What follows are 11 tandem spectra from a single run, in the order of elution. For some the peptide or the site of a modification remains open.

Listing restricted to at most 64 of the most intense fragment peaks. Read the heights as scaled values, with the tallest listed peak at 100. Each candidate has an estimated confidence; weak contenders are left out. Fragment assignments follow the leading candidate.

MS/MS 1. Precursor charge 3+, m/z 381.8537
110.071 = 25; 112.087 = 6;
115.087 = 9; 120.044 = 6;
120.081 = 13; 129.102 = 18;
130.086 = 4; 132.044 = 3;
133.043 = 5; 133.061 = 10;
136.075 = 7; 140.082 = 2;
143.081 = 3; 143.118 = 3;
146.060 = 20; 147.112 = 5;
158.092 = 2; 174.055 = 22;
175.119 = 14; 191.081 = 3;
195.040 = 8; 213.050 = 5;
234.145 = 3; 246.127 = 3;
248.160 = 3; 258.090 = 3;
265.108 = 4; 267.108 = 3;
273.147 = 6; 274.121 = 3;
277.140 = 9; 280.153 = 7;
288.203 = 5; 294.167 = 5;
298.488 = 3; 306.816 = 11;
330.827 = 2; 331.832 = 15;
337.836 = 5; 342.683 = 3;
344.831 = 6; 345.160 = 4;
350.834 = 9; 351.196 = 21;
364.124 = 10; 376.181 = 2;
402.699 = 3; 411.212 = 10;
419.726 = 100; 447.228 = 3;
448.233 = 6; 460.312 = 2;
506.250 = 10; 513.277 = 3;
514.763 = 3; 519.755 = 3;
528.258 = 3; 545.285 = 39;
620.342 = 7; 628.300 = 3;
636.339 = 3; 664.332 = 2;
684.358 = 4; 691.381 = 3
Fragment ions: [(110.071, "Imm-H"), (112.087, "Imm-R-17"), (133.043, "Imm-C(cam)"), (158.092, "y1-17"), (175.119, "y1"), (246.127, "internal-C[Carbamidomethyl]L-28"), (258.090, "internal-PC[Carbamidomethyl]"), (273.147, "y4^2"), (274.121, "internal-C[Carbamidomethyl]L"), (280.153, "y6^3"), (288.203, "y2"), (294.167, "internal-HR"), (342.683, "y5-17^2"), (351.196, "y5^2"), (376.181, "precursor-17^3"), (411.212, "y6-17^2"), (419.726, "y6^2"), (448.233, "y3"), (506.250, "y7-17^2"), (514.763, "y7^2"), (528.258, "y4-17"), (545.285, "y4"), (684.358, "y5-17")]
Peptide: DW[Trp->Kynurenin]HRPC[Carbamidomethyl]LR (highly likely)
Protein match: Cysteine-rich protein 2 (CRIP2, P52943)

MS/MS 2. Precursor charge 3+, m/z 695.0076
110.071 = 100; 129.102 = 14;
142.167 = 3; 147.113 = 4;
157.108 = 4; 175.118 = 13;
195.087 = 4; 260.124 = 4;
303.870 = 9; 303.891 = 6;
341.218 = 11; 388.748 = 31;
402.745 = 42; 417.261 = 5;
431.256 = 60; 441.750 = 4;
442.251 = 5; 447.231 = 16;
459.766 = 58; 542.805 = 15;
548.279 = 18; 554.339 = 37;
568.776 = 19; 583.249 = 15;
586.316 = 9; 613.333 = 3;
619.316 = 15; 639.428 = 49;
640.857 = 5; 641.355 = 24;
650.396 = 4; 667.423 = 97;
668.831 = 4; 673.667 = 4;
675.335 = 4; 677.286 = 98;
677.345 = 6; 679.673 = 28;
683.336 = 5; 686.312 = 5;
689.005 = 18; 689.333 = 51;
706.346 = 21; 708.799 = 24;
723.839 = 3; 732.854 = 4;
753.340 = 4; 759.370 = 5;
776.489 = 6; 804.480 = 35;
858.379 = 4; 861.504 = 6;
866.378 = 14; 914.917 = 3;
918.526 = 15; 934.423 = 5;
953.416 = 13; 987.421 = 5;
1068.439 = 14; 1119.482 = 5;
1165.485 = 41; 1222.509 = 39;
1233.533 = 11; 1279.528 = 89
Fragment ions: [(110.071, "Imm-H"), (157.108, "y1-18"), (175.118, "y1"), (195.087, "internal-HG"), (260.124, "internal-SAT"), (402.745, "b7^2"), (431.256, "b8^2"), (447.231, "y4"), (459.766, "b9^2"), (548.279, "y5"), (554.339, "b5"), (583.249, "y11^2"), (619.316, "y6"), (639.428, "a6"), (650.396, "b6-17"), (667.423, "b6"), (689.005, "precursor-18^3"), (689.333, "b13^2"), (706.346, "y7"), (708.799, "y14^2"), (732.854, "b14^2"), (759.370, "b15-18^2"), (776.489, "a7"), (804.480, "b7"), (861.504, "b8"), (866.378, "y8"), (918.526, "b9"), (953.416, "y9"), (1068.439, "y10"), (1165.485, "y11"), (1222.509, "y12"), (1279.528, "y13")]
Peptide: RVLGQLHGGPS[Formyl]SC[Carbamidomethyl]SATGTNR (highly likely)
Protein match: Protease 1 (P15636)

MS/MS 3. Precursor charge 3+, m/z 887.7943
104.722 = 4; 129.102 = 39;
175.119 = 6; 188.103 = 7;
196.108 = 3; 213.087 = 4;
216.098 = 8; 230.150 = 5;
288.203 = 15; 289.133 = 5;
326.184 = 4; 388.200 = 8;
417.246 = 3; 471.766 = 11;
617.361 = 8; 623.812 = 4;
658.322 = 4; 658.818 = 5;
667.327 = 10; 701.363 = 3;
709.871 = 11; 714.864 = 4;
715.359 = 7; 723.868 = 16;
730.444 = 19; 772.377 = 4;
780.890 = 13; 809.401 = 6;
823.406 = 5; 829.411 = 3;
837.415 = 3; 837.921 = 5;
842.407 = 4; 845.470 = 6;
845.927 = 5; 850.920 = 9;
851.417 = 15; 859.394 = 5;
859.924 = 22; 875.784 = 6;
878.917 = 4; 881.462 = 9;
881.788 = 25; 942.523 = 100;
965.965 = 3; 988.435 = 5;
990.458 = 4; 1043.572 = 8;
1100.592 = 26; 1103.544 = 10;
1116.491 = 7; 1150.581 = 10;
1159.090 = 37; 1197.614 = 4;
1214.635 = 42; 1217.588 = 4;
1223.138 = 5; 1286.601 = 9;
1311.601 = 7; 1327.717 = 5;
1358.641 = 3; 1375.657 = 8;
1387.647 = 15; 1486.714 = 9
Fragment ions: [(175.119, "y1"), (188.103, "a2"), (213.087, "internal-PD"), (216.098, "b2"), (230.150, "internal-TK"), (288.203, "y2"), (326.184, "b3-18"), (417.246, "y3"), (471.766, "y8^2"), (617.361, "y5"), (623.812, "b10^2"), (658.322, "b11-18^2"), (658.818, "b11-17^2"), (667.327, "b11^2"), (714.864, "b12-18^2"), (715.359, "b12-17^2"), (723.868, "b12^2"), (730.444, "y6"), (772.377, "b13-17^2"), (780.890, "b13^2"), (809.401, "b14^2"), (845.470, "y7"), (850.920, "b15-18^2"), (851.417, "b15-17^2"), (859.924, "b15^2"), (881.462, "precursor-18^3"), (881.788, "precursor-17^3"), (942.523, "y8"), (965.965, "b17^2"), (1043.572, "y9"), (1100.592, "y10"), (1150.581, "y20-17^2"), (1159.090, "y20^2"), (1197.614, "y11-17"), (1214.635, "y11"), (1223.138, "y21^2"), (1327.717, "y12")]
Peptide: NTKPYRKDENSINGTPDITVEIR as its M+1 isotope (almost certain)
Protein match: Glycogen debranching enzyme (AGL, P35573)

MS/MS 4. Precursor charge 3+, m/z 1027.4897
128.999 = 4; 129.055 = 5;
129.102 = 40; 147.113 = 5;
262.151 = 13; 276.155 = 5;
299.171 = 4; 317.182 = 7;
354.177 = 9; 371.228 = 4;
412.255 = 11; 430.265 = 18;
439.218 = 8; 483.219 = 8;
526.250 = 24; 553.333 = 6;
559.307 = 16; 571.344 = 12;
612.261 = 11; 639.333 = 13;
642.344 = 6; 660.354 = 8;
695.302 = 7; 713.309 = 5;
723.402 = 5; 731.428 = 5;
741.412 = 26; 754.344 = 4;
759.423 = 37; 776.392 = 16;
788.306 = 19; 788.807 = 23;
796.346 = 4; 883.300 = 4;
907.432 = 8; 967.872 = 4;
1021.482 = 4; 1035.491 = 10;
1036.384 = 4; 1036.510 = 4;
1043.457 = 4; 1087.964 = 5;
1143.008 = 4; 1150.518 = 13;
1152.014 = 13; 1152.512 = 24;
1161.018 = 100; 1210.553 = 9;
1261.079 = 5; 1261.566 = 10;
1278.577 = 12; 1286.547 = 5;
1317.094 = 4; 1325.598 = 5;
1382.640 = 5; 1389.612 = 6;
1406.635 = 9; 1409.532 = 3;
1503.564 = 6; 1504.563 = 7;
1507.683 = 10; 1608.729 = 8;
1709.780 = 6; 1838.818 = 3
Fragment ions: [(129.102, "y1-18"), (147.113, "y1"), (276.155, "y2"), (299.171, "b3-18"), (317.182, "b3"), (354.177, "internal-PGAQ"), (371.228, "internal-KLE"), (412.255, "b4-18"), (430.265, "b4"), (439.218, "y3"), (483.219, "internal-PGAQE"), (526.250, "y4"), (559.307, "b5"), (612.261, "internal-PGAQEE"), (639.333, "y5"), (642.344, "b6-18"), (660.354, "b6"), (695.302, "y11-17^2"), (731.428, "a7"), (741.412, "b7-18"), (754.344, "y12^2"), (759.423, "b7"), (776.392, "y6"), (907.432, "y7"), (1021.482, "precursor-17^3"), (1035.491, "y8"), (1150.518, "y9"), (1152.014, "y20-18^2"), (1152.512, "y20-17^2"), (1161.018, "y20^2"), (1210.553, "y21^2"), (1261.079, "y22^2"), (1278.577, "y10"), (1317.094, "y23-17^2"), (1325.598, "y23^2"), (1389.612, "y11-17"), (1406.635, "y11"), (1507.683, "y12"), (1608.729, "y13"), (1709.780, "y14"), (1838.818, "y15")]
Peptide: STKLETVPGAQEETTTQQDQMHLSYEK as its M+1 isotope (almost certain)
Protein match: Titin (TTN, Q8WZ42)

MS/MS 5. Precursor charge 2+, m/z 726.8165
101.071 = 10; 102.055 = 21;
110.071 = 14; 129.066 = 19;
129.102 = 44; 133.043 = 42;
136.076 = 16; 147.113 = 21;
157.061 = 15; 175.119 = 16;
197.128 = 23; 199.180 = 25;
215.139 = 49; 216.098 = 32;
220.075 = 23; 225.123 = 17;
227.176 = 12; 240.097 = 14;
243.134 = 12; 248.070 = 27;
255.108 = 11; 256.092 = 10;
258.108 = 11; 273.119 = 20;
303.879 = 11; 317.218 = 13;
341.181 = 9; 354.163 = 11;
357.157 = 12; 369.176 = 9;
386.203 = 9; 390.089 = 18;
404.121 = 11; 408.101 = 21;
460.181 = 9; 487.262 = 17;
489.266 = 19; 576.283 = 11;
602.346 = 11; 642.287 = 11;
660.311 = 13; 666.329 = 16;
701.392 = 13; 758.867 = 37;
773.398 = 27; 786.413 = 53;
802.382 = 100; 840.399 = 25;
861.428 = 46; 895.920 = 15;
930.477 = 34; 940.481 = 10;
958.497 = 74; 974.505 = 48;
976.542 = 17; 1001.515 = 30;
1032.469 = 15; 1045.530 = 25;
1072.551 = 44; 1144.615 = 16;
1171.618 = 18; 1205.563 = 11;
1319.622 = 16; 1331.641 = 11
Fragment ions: [(129.102, "y1-18"), (133.043, "a1"), (147.113, "y1"), (220.075, "a2"), (240.097, "internal-SP[Oxidation]G-18"), (248.070, "b2"), (258.108, "internal-SP[Oxidation]G"), (317.218, "y3"), (357.157, "internal-P[Oxidation]GW"), (386.203, "y7-17^2"), (390.089, "b3-18"), (408.101, "b3"), (489.266, "y5"), (602.346, "y6"), (642.287, "internal-P[Oxidation]GWIGD"), (940.481, "y9-18"), (958.497, "y9"), (1045.530, "y10"), (1205.563, "y11")]
Peptide: C[Carbamidomethyl]SC[Carbamidomethyl]SP[Oxidation]GWIGDGIK (about even); else C[Carbamidomethyl]SC[Carbamidomethyl]SPGW[Oxidation]IGDGIK (less likely)
Too few site-determining ions to place the modification firmly.

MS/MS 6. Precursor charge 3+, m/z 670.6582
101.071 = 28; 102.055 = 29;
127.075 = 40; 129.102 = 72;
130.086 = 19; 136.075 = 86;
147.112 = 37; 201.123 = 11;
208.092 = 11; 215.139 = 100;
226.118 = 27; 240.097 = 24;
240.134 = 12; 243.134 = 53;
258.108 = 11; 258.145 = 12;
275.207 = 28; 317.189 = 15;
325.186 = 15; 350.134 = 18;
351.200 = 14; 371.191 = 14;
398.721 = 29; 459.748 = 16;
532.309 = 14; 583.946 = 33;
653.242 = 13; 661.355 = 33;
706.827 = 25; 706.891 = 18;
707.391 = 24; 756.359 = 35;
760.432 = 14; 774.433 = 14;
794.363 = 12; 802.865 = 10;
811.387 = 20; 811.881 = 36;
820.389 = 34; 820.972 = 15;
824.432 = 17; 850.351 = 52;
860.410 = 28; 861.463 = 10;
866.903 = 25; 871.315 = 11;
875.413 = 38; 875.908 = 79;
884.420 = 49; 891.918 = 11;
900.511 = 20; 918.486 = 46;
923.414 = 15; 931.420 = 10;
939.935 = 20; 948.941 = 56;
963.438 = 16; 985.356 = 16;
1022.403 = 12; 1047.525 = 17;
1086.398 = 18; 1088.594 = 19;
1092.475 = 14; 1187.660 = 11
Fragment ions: [(101.071, "Imm-Q"), (102.055, "Imm-E"), (129.102, "y1-18"), (130.086, "y1-17"), (147.112, "y1"), (201.123, "internal-SL"), (215.139, "a2"), (240.097, "internal-EQ-18"), (243.134, "b2"), (258.108, "internal-EQ"), (258.145, "y4-17^2"), (275.207, "y2"), (371.191, "b3"), (459.748, "y8^2"), (532.309, "y4"), (661.355, "y5"), (706.827, "y12^2"), (756.359, "y13^2"), (774.433, "y6"), (811.387, "y14-18^2"), (811.881, "y14-17^2"), (820.389, "y14^2"), (850.351, "b7"), (861.463, "y7"), (875.413, "y15-18^2"), (875.908, "y15-17^2"), (884.420, "y15^2"), (918.486, "y8"), (939.935, "y16-18^2"), (948.941, "y16^2"), (963.438, "b8"), (1047.525, "y9"), (1092.475, "b9")]
Peptide: LEQQVDDLEGSLEQEKK with a sodium ion in place of a proton (+21.982 Da); the site is not settled (highly likely)

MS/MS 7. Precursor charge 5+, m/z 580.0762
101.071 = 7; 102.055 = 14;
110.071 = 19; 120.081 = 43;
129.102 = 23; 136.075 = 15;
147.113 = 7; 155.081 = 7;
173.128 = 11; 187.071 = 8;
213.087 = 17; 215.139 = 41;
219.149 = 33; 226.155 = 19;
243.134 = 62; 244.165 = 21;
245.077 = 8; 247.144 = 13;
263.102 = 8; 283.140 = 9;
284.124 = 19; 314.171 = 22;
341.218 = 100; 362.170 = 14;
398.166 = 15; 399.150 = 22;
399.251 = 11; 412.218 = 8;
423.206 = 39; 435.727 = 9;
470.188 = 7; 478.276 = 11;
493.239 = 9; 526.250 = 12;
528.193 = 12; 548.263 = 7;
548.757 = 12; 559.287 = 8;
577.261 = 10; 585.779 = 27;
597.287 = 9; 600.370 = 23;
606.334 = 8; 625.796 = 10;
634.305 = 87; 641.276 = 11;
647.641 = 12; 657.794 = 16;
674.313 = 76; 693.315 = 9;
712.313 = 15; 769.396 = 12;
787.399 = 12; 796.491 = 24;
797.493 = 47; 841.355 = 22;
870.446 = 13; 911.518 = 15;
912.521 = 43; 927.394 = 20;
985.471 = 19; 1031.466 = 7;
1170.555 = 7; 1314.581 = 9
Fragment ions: [(101.071, "Imm-Q"), (102.055, "Imm-E"), (110.071, "Imm-H"), (120.081, "Imm-F"), (129.102, "y1-18"), (136.075, "Imm-Y"), (147.113, "y1"), (155.081, "internal-PG"), (187.071, "internal-DA"), (213.087, "internal-PD"), (215.139, "a2"), (226.155, "y2-18"), (243.134, "b2"), (244.165, "y2"), (245.077, "internal-DE"), (263.102, "internal-FD"), (283.140, "internal-PGQ"), (284.124, "internal-APD"), (314.171, "b3"), (341.218, "y3"), (398.166, "internal-DPGQ"), (399.150, "internal-PDAD"), (412.218, "internal-PKGE"), (423.206, "y11^3"), (435.727, "y7^2"), (478.276, "y4"), (493.239, "y8^2"), (526.250, "b5"), (528.193, "internal-PDADE"), (548.263, "y9-18^2"), (548.757, "y9-17^2"), (559.287, "internal-PKGEF"), (577.261, "y10-17^2"), (585.779, "y10^2"), (597.287, "b6"), (606.334, "y5"), (625.796, "y11-17^2"), (634.305, "y11^2"), (641.276, "internal-PDADEL"), (647.641, "y17^3"), (674.313, "internal-PKGEFD"), (712.313, "b7"), (769.396, "y6"), (841.355, "b8"), (870.446, "y7"), (985.471, "y8"), (1170.555, "y10")]
Peptide: LEAPDADELPKGEFDPGQDTYQHPPK as its M+2 isotope (almost certain)
Protein match: Aconitate hydratase, mitochondrial (ACO2, Q99798)

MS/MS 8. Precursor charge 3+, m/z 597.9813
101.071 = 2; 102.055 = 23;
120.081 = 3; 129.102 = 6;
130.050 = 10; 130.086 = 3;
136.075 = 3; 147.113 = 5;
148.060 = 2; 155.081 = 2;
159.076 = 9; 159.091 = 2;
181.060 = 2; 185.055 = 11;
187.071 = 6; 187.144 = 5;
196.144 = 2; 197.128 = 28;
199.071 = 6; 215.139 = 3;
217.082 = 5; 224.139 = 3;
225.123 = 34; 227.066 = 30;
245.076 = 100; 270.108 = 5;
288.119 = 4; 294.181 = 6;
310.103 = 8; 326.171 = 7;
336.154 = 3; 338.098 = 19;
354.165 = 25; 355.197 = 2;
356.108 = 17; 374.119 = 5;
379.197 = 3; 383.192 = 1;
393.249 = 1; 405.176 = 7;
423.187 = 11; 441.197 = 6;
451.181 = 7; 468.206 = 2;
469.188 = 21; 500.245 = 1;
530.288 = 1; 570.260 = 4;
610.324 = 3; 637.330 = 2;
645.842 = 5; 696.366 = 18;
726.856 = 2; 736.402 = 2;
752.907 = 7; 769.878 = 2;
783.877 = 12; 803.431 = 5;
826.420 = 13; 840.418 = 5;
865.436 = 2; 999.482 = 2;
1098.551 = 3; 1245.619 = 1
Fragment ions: [(101.071, "Imm-Q"), (120.081, "Imm-F"), (129.102, "y1-18"), (130.086, "y1-17"), (147.113, "y1"), (159.076, "a2"), (187.071, "b2"), (197.128, "y3^2"), (270.108, "b3-18"), (288.119, "b3"), (294.181, "y2"), (383.192, "b4-18"), (393.249, "y3"), (610.324, "y10^2"), (637.330, "y11-17^2"), (645.842, "y11^2"), (696.366, "y12^2"), (752.907, "y13^2"), (803.431, "y14^2")]
Peptide: DATLTALDRGQQQ[Deamidated]VFK (less likely); else DATLTALDRGQQ[Deamidated]QVFK (less likely); else DATLTALDRGQ[Deamidated]QQVFK (less likely)
Too few site-determining ions to place the modification firmly.
Protein match: Trifunctional enzyme subunit alpha, mitochondrial (HADHA, P40939)

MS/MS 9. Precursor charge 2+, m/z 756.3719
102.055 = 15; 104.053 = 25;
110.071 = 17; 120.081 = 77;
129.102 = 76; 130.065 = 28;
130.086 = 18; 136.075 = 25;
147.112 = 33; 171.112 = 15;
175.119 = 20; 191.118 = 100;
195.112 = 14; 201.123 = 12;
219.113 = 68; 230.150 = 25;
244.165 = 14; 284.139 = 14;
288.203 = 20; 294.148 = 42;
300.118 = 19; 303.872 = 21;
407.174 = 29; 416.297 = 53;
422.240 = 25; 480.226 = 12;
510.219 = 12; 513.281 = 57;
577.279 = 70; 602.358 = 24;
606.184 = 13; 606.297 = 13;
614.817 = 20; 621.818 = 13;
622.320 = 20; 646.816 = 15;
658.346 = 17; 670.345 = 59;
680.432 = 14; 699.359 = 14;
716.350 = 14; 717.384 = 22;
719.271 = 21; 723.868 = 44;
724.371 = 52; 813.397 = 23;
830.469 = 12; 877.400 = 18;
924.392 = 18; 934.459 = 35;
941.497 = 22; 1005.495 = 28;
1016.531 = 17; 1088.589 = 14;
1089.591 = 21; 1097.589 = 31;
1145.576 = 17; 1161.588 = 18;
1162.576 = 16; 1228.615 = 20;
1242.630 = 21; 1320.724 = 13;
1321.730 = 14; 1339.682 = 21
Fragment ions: [(104.053, "Imm-M"), (120.081, "Imm-F"), (129.102, "y1-18"), (130.086, "y1-17"), (147.112, "y1"), (191.118, "a2"), (219.113, "b2"), (230.150, "y2-64"), (294.148, "y2"), (407.174, "b4"), (480.226, "y3"), (513.281, "y4-64"), (577.279, "y4"), (614.817, "y10-64^2"), (646.816, "y10^2"), (699.359, "y5-64"), (723.868, "precursor-64^2"), (724.371, "precursor-64^2 M+1"), (813.397, "y6-64"), (877.400, "y6"), (934.459, "b8"), (941.497, "y7-64"), (1005.495, "y7"), (1097.589, "y9-64"), (1161.588, "y9")]
Peptide: AFMGVKNWPWM[Oxidation]K as its M+1 isotope (highly likely)

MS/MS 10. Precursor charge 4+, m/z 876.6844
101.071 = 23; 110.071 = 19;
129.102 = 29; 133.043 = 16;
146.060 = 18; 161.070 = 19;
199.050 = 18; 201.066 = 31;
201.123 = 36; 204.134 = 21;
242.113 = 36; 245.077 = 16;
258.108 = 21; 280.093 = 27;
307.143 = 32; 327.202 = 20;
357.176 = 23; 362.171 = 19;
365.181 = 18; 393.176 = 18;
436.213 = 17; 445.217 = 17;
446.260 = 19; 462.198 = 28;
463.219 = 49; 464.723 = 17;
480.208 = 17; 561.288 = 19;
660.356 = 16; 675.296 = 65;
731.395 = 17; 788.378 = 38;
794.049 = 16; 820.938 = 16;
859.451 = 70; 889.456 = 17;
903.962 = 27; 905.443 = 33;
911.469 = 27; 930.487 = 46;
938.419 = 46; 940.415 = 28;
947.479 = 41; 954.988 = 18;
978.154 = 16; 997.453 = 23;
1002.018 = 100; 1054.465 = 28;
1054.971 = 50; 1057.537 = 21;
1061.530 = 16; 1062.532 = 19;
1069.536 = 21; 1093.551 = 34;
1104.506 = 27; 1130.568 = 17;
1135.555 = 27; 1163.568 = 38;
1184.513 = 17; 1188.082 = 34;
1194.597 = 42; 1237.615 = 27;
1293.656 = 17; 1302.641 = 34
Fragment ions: [(101.071, "Imm-Q"), (110.071, "Imm-H"), (129.102, "y1-18"), (204.134, "y2"), (242.113, "internal-SGP"), (357.176, "internal-QEV"), (393.176, "internal-TYAG"), (446.260, "y4"), (561.288, "y5"), (660.356, "y6"), (731.395, "y7"), (820.938, "y16^2"), (859.451, "y9"), (889.456, "y17^2"), (930.487, "y10"), (1002.018, "y19^2"), (1057.537, "y20-17^2"), (1093.551, "y11"), (1130.568, "y21^2"), (1188.082, "y22^2"), (1194.597, "y12"), (1237.615, "y23^2"), (1293.656, "y13")]
Peptide: W[Dioxidation]SGPLSLQEVDEQPQHPLHVTYAGAAVDELGK (more likely than not)

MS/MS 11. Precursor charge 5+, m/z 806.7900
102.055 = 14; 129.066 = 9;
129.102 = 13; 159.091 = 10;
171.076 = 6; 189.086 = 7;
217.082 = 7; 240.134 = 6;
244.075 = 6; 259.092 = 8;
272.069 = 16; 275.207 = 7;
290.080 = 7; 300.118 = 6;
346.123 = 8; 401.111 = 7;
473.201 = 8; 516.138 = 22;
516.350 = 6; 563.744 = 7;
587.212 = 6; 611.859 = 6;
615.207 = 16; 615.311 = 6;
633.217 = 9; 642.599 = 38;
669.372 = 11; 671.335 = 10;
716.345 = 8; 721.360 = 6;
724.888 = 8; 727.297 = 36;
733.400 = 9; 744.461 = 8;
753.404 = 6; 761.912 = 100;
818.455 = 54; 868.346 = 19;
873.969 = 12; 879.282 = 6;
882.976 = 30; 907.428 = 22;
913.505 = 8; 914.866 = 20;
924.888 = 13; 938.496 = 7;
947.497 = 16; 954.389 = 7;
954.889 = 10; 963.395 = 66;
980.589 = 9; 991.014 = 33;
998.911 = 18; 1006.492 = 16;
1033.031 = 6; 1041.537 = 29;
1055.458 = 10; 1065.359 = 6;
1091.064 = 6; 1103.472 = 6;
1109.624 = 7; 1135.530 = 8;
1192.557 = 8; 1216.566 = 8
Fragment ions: [(102.055, "a1"), (129.102, "y1-18"), (159.091, "Imm-W"), (171.076, "internal-TS-18"), (189.086, "internal-TS"), (217.082, "internal-SE"), (259.092, "internal-EE"), (272.069, "b2-18"), (275.207, "y2"), (290.080, "b2"), (346.123, "internal-SEE"), (401.111, "b3-18"), (516.138, "b4-18"), (516.350, "y4"), (611.859, "y10^2"), (615.207, "b5-18"), (633.217, "b5"), (669.372, "y11^2"), (724.888, "y12-17^2"), (733.400, "y12^2"), (744.461, "y6"), (753.404, "y13-17^2"), (761.912, "y13^2"), (818.455, "y14^2"), (868.346, "b14^2"), (873.969, "y15-18^2"), (879.282, "b7"), (882.976, "y15^2"), (924.888, "b15^2"), (938.496, "y16-18^2"), (947.497, "y16^2"), (980.589, "y8"), (991.014, "y17^2"), (1033.031, "y18-17^2"), (1041.537, "y18^2"), (1065.359, "b8"), (1091.064, "y19^2"), (1109.624, "y9")]
Peptide: EC[Carbamidomethyl]EDVMDWINDKEAIVTSEELGQDLEHVEVLQKK as its M+1 isotope (almost certain)
Protein match: Spectrin alpha chain, non-erythrocytic 1 (SPTAN1, Q13813)

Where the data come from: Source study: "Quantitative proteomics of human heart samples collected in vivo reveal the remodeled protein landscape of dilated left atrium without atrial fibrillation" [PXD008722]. The material is from Homo sapiens. Experimental condition: material: right atrium biopsy; clinical group: mitral valve regurgitation; fraction: 8. Peptides were produced with trypsin as the protease. Peptides were fragmented with HCD and the spectra were recorded on Q Exactive.